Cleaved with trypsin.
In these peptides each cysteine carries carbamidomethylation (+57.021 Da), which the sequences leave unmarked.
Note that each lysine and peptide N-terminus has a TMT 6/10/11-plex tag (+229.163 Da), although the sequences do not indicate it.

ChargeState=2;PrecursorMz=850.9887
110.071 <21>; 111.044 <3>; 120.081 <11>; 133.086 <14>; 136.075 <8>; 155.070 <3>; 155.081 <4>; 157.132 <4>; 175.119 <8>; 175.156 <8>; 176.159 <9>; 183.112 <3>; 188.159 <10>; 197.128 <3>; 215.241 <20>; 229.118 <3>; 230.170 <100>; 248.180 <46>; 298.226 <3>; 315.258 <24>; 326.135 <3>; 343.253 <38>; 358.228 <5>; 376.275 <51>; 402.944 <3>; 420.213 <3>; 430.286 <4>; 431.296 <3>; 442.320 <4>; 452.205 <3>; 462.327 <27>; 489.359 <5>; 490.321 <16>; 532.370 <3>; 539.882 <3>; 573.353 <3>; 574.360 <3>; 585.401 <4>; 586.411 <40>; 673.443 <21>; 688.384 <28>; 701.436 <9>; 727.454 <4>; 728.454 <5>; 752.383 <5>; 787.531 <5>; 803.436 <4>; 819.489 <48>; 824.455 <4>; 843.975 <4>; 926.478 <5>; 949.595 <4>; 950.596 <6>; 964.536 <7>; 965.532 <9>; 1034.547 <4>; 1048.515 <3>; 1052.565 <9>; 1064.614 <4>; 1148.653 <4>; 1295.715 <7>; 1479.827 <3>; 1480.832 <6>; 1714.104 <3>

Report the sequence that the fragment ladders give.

The precursor appears at m/z 850.9887 with charge 2+; its neutral mass is 1699.963 Da.

y series from the C-terminal end, starting value H2O + H+ (19.018):
y1 376.275: +357.257 = K(+229.16)
y2 489.359: +113.084 = L/I
y3 586.411: +97.052 = P
y4 673.443: +87.032 = S
y6 949.595: +276.152 = a gap consistent with L/I + Y
y7 1064.614: +115.019 = D
Delta (MH+ - last y): 636.36 = a gap, not read here

b series, read from the N-terminus, beginning at a proton (1.007):
b1 343.253: +342.246 = L/I with the terminal +229.16
b2 490.321: +147.068 = F
b4 752.383: +262.062 = a gap consistent with D + M(+15.99), or M + M

Given the precursor mass, the b ion at 490.321 and the y ion at 1064.614 break bonds that are 147.04 apart: M(+15.99)

Sequence with mass gaps: LFM[Oxidation]D[276.152]SPLK. Any L could be I.

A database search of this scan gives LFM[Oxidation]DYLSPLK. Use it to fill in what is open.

The gap of 276.152 is YL, calculated 276.147.
Total: 1699.962 Da calculated, 1699.963 Da from the precursor.

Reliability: confident, 99%
Fragment ions:
* 120.081 = Imm-F
* 136.075 = Imm-Y
* 230.170 = intact tag
* 315.258 = a1
* 343.253 = b1
* 376.275 = y1
* 462.327 = a2
* 489.359 = y2
* 490.321 = b2
* 586.411 = y3
* 673.443 = y4
* 688.384 = b4-CH4SO
* 752.383 = b4
* 949.595 = y6
* 964.536 = b6-CH4SO
* 1064.614 = y7